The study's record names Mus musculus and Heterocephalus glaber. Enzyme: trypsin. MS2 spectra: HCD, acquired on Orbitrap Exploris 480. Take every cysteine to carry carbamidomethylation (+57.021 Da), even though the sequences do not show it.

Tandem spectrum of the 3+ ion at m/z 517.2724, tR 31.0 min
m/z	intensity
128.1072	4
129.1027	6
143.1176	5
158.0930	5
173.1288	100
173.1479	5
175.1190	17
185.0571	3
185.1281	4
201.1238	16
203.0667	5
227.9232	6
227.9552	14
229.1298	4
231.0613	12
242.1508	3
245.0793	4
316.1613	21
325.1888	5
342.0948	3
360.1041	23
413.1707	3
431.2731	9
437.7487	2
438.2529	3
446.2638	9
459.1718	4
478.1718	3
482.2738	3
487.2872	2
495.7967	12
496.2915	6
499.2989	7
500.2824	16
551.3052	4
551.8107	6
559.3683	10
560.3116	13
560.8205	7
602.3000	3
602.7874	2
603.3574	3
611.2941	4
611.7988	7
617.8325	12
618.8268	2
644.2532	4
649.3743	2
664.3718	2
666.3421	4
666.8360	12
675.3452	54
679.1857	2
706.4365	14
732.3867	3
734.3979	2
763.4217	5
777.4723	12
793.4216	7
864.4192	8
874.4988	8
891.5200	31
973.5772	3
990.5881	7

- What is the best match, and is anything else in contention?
  #1 SLDDEVNAFKQRK, probability 0.99

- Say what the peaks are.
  {"129.1027": "y1-H2O+", "173.1288": "a2+", "201.1238": "b2+", "203.0667": "int(DD-CO)", "231.0613": "int(DD)", "245.0793": "int(DE)", "342.0948": "int(DDE-H2O)", "360.1041": "int(DDE)", "413.1707": "b4-H2O+", "431.2731": "y3+", "437.7487": "y7-NH3++", "438.2529": "y7-NH3++ 13C", "446.2638": "y7++", "459.1718": "int(DDEV)", "487.2872": "y8-NH3++", "495.7967": "y8++", "551.8107": "y9-NH3++", "559.3683": "y4+", "617.8325": "y10++", "666.3421": "y11-H2O++", "666.8360": "y11-NH3++", "675.3452": "y11++", "706.4365": "y5+", "777.4723": "y6+", "874.4988": "y7-NH3+", "891.5200": "y7+", "990.5881": "y8+"}

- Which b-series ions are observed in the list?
  b2.

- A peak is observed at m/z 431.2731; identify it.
  The peak at m/z 431.2731 is y3+: the last 3 residues (QRK), charge 1+.

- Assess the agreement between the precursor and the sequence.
  Theoretical m/z = 517.2705, thus error = +3.7 ppm.